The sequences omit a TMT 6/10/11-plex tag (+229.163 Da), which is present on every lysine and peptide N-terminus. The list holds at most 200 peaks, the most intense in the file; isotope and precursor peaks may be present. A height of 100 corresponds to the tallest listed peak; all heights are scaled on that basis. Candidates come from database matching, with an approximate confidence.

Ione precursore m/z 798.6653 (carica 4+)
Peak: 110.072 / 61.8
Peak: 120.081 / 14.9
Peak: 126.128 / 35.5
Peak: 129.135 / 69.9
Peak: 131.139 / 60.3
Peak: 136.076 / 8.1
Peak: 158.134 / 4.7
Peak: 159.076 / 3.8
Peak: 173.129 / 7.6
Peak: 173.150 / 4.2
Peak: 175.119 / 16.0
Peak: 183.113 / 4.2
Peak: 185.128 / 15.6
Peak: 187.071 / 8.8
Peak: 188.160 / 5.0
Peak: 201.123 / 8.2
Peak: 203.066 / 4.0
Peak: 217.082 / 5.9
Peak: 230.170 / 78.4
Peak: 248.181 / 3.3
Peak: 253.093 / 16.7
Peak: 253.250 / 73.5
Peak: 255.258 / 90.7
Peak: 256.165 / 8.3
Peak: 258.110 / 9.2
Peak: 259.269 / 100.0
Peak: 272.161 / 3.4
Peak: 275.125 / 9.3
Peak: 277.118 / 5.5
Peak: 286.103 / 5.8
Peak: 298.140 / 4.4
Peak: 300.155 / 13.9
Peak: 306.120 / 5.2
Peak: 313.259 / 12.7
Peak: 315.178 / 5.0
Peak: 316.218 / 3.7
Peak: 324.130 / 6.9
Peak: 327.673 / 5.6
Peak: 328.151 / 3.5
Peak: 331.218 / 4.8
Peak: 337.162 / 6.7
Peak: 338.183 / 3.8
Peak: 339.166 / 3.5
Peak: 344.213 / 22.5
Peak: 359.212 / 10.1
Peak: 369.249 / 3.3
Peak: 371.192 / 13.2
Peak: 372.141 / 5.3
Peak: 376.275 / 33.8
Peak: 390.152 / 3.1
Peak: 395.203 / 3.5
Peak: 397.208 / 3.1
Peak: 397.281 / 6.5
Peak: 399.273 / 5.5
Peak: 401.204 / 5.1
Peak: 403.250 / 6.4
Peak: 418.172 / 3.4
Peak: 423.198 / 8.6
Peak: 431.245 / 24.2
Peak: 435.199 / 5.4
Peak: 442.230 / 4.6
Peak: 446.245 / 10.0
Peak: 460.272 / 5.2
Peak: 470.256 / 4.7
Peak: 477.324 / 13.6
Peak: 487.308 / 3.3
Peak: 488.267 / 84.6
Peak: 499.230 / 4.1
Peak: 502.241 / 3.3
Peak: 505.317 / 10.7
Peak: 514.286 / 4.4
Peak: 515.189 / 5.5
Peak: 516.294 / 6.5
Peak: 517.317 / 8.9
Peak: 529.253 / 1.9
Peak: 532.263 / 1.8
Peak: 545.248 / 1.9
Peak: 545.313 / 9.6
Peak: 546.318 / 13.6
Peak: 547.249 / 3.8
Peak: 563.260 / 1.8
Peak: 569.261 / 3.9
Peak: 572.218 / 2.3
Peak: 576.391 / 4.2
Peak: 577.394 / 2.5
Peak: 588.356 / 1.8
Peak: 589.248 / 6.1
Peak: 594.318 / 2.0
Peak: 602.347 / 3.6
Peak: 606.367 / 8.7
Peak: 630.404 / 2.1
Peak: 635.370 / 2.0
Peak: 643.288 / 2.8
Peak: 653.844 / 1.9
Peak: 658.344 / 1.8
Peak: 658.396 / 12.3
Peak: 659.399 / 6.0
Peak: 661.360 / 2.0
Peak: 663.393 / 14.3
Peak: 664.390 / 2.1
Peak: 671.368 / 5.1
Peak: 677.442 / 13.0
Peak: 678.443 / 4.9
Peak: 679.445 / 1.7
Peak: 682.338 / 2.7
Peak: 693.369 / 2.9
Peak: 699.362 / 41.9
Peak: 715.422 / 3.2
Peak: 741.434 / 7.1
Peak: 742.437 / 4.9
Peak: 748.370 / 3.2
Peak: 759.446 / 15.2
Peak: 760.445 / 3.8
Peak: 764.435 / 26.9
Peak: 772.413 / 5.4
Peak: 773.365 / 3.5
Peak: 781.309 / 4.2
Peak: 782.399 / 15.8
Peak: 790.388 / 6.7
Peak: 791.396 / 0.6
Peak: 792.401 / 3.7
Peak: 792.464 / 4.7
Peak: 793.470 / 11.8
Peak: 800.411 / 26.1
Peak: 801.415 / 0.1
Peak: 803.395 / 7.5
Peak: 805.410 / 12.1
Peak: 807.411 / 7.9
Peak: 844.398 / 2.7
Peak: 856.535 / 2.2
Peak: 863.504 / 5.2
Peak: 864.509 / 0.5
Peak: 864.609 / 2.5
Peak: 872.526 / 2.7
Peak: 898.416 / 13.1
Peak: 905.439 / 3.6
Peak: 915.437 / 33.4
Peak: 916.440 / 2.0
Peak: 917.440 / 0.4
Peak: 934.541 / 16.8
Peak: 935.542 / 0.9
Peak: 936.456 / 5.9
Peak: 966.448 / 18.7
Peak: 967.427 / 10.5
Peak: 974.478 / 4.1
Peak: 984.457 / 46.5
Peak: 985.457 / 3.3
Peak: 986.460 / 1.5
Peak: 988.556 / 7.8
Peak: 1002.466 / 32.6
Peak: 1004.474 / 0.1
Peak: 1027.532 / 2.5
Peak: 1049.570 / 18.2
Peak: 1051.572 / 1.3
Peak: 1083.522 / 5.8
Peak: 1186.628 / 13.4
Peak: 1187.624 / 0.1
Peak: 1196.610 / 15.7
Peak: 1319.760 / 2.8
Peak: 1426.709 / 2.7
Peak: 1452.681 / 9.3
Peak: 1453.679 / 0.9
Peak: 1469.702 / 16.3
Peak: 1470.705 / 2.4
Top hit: NSGPNTDSLADALAIAQHHDAVTGTEK (very strong, 99%)
Chemical formula: C129[13C]8H221N37[15N]2O48; Share of listed intensity explained: 51%; Cleavages seen: 16 of 26; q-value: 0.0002; From protein: Alpha-mannosidase (KIW84_033128, A0A9D4XW30); Residues: 391-417; Protein's organism: Pisum sativum; Observed mass: 3190.632 Da; Stretches of unproven order: P4-N5, L9-H18
Fragment matches: 110.072 (immonium H), 126.128 (reporter ion), 129.135 (reporter ion), 131.139 (reporter ion), 230.170 (cleaved tag), 256.165 (int. ALA), 258.110 (int. ADA), 272.161 (int. SLA), 300.155 (int. LAD), 316.218 (a1), 324.130 (int. HDA), 337.162 (int. AQH), 344.213 (b1), 369.249 (int. ALAI), 371.192 (int. LADA), 376.275 (y1), 390.152 (int. HHD), 403.250 (a2), 423.198 (int. HDAV), 431.245 (b2), 460.272 (a3), 470.256 (b3-H2O), 487.308 (y2-H2O), 488.267 (b3), 505.317 (y2), 588.356 (y3-H2O), 606.367 (y3), 663.393 (y4), 664.390 (y4 isotope), 671.368 (a5), 682.338 (b5-NH3), 699.362 (b5), 764.435 (y5), 772.413 (a6), 782.399 (b6-H2O), 800.411 (b6), 801.415 (b6 isotope), 863.504 (y6), 864.509 (y6 isotope), 898.416 (b7-NH3), 915.437 (b7), 916.440 (b7 isotope), 917.440 (b7 2nd isotope), 934.541 (y7), 935.542 (y7 isotope), 974.478 (a8), 984.457 (b8-H2O), 985.457 (b8-H2O isotope), 986.460 (b8-H2O 2nd isotope), 1002.466 (b8), 1049.570 (y8), 1186.628 (y9), 1187.624 (y9 isotope), 1196.610 (y21++)

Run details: The sample material stems from Lathyrus oleraceus subsp. oleraceus. Cleavage enzyme: trypsin. Instrument | Q Exactive.